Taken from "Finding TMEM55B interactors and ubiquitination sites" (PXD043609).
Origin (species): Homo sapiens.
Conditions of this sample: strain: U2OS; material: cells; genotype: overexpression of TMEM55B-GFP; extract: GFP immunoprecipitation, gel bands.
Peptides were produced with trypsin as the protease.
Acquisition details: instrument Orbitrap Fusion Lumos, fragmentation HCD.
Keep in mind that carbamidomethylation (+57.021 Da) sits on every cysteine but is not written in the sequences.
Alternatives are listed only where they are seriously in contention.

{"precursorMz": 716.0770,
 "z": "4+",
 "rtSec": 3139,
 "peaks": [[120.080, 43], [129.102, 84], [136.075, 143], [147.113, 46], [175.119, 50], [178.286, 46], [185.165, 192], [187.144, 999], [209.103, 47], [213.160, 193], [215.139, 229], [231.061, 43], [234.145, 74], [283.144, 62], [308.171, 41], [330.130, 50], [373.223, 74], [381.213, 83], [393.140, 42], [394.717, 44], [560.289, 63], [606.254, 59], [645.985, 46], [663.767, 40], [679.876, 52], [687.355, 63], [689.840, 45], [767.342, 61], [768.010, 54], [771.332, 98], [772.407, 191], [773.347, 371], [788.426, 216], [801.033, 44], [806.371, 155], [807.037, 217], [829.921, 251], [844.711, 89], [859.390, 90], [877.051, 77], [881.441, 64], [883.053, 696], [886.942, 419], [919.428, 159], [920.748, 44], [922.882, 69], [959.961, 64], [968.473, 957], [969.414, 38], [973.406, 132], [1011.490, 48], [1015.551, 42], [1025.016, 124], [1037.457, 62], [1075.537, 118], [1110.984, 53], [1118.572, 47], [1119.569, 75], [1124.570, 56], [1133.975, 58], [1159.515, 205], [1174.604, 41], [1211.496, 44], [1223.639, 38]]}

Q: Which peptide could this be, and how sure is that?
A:
* TIDDVPFKTSTDSKDHCCMLEFSK (prob. 0.99)

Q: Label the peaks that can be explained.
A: y1 = 147.113, y2 = 234.145, y3 = 381.213, y9 = 1211.496, y9++ = 606.254, y10++ = 663.767, y12++ = 771.332, y15++ = 922.882, y16++ = 973.406, y17++ = 1037.457, y18++ = 1110.984, y19++ = 1159.515, y19+++ = 773.347, y20+++ = 806.371, y21+++ = 844.711, y22+++ = 883.053, y23+++ = 920.748, b2 = 215.139, y1-H2O = 129.102, a2 = 187.144, internal DD = 231.061, internal DDV = 330.130, internal PFK = 373.223, imm. F = 120.080